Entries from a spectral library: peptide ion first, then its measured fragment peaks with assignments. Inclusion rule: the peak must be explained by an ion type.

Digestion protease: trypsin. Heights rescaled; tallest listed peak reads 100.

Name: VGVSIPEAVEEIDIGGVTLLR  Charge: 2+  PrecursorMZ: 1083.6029
mz: 129.102, int: 6 = a2
mz: 211.144, int: 4 = int IP
mz: 227.102, int: 6 = int PE
mz: 244.129, int: 6 = int GVS
mz: 256.166, int: 5 = b3
mz: 325.187, int: 25 = b4-H2O
mz: 343.196, int: 11 = b4
mz: 357.212, int: 10 = int GVSI
mz: 397.208, int: 7 = int PEAV
mz: 438.273, int: 7 = b5-H2O
mz: 526.252, int: 4 = int PEAVE
mz: 655.291, int: 7 = int PEAVEE
mz: 715.446, int: 18 = y7
mz: 828.531, int: 20 = y8
mz: 943.557, int: 20 = y9
mz: 1056.646, int: 14 = y10
mz: 1185.689, int: 15 = y11
mz: 1314.726, int: 31 = y12
mz: 1413.793, int: 17 = y13
mz: 1484.833, int: 13 = y14
mz: 1613.876, int: 5 = y15
mz: 1710.925, int: 100 = y16
Match confidence: 0.99

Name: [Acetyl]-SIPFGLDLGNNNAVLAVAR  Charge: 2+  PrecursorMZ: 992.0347
mz: 120.081, int: 23 = imm. F
mz: 225.123, int: 7 = b2-H2O
mz: 246.156, int: 24 = y2
mz: 302.151, int: 37 = int PFG
mz: 340.190, int: 7 = b3
mz: 345.228, int: 11 = y3
mz: 416.263, int: 18 = y4
mz: 530.265, int: 51 = int PFGLD
mz: 544.272, int: 7 = b5
mz: 628.415, int: 10 = y6
mz: 643.345, int: 12 = int PFGLDL
mz: 862.462, int: 12 = y17-NH3^2
mz: 927.532, int: 18 = y9
mz: 1041.581, int: 21 = y10
mz: 1081.567, int: 9 = y11-NH3
mz: 1098.600, int: 100 = y11
mz: 1194.640, int: 6 = y12-NH3
mz: 1211.679, int: 55 = y12
mz: 1326.709, int: 66 = y13
mz: 1439.798, int: 9 = y14
mz: 1496.821, int: 27 = y15
mz: 1740.941, int: 61 = y17
Match confidence: 0.99

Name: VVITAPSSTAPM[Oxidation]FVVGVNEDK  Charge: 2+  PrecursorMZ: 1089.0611
mz: 129.102, int: 23 = y1-H2O
mz: 199.144, int: 43 = b2
mz: 215.139, int: 9 = int IT
mz: 312.228, int: 15 = b3
mz: 385.243, int: 13 = int VITA
mz: 395.268, int: 28 = b4-H2O
mz: 413.277, int: 17 = b4
mz: 444.210, int: 9 = int PSSTA
mz: 466.303, int: 27 = b5-H2O
mz: 484.310, int: 13 = b5
mz: 491.235, int: 9 = int PM[Oxidation]FV
mz: 505.226, int: 22 = y4
mz: 590.299, int: 8 = int PM[Oxidation]FVV
mz: 661.316, int: 49 = y6
mz: 760.384, int: 39 = y7
mz: 847.409, int: 30 = y16^2
mz: 859.451, int: 14 = y8
mz: 1006.516, int: 12 = y9
mz: 1186.611, int: 51 = y11-CH4SO
mz: 1250.609, int: 100 = y11
mz: 1257.643, int: 12 = y12-CH4SO
mz: 1321.645, int: 21 = y12
mz: 1422.690, int: 11 = y13
mz: 1629.809, int: 50 = y16-CH4SO
mz: 1693.804, int: 71 = y16
Match confidence: 0.99